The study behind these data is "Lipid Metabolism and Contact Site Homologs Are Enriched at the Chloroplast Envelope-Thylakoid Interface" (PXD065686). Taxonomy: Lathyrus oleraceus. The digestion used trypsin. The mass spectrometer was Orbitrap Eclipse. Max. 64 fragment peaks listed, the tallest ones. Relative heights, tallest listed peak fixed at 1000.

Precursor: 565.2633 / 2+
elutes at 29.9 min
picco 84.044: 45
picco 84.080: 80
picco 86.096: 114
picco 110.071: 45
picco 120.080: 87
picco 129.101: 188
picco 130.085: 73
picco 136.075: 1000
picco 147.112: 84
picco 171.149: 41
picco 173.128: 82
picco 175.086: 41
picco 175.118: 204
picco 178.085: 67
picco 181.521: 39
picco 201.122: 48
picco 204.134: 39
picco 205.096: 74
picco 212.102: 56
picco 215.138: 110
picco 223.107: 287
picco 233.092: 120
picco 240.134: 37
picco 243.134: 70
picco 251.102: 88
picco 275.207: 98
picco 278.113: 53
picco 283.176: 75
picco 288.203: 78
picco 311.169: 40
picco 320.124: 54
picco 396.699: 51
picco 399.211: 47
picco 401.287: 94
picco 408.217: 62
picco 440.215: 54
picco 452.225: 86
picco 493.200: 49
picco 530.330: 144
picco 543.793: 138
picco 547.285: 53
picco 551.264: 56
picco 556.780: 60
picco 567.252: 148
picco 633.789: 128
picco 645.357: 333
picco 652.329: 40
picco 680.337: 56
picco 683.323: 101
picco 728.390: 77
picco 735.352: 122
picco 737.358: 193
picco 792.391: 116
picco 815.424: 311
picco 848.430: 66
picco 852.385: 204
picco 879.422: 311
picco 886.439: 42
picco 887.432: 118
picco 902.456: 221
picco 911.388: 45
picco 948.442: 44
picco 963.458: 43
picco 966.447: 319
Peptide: YSSM(+15.99)DEIIR (confidence 99%)
PTMs: oxidation on M4
Calculated mass: 1128.5121 Da
Share of listed intensity explained: 58%
Cleavages seen: 8 of 8
Protein match: Rab-GAP TBC domain-containing protein (KIW84_061009, A0A9D5A639)
Position in protein: 586-594
Residues the ladder does not order: none
Ions assigned:
  175.118 y1 +R
  288.203 y2 +I
  401.287 y3 +I
  530.330 y4 +E
  645.357 y5 +D
  792.391 y6 +M(+15.99)
  396.699 y6 2+
  879.422 y7 +S
  440.215 y7 2+
  966.447 y8 +S
  251.102 b2 +YS
  728.390 y6-CH4SO
  815.424 y7-CH4SO
  408.217 y7-CH4SO 2+
  902.456 y8-CH4SO
  948.442 y8-H2O
  233.092 b2-H2O
  320.124 b3-H2O
  223.107 a2
  215.138 EI-CO internal
  243.134 EI internal
  84.044 immonium E-H2O
  86.096 immonium L/I
  136.075 immonium Y